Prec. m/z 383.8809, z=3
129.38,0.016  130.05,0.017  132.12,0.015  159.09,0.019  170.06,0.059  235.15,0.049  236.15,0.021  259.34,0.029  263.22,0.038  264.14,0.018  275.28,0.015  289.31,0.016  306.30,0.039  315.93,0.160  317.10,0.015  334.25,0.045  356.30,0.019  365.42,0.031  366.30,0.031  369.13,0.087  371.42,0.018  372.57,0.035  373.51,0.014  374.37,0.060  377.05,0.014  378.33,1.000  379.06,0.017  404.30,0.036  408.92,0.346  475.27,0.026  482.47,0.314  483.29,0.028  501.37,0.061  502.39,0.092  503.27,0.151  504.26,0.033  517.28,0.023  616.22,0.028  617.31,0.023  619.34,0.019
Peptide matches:
1. WFGELLEKK (secure)
PTMs: none
Molecular formula: C56H84N12O14
Matched intensity: 68%
Backbone bonds with an ion: 6 of 8
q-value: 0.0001
Observed mass: 1148.621 Da
Fragment assignments: {"y4(2+)": 259.34, "a2": 306.30, "y5(2+)": 315.93, "b2": 334.25, "precursor-18(3+)": 378.33, "y3": 404.30, "y7(2+)": 408.92, "y8(2+)": 482.47, "b8(2+)": 502.39, "y4": 517.28}

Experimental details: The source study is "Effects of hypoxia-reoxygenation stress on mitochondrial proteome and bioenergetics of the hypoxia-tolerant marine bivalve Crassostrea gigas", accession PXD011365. The sample was taken from Magallana gigas. Conditions of this sample: material: gill mitochondria; extract: phosphoprotein-enriched mitochondrial proteins. Enzymatic digestion was performed using trypsin. MS2 resolution: low (0.5 m/z tolerance).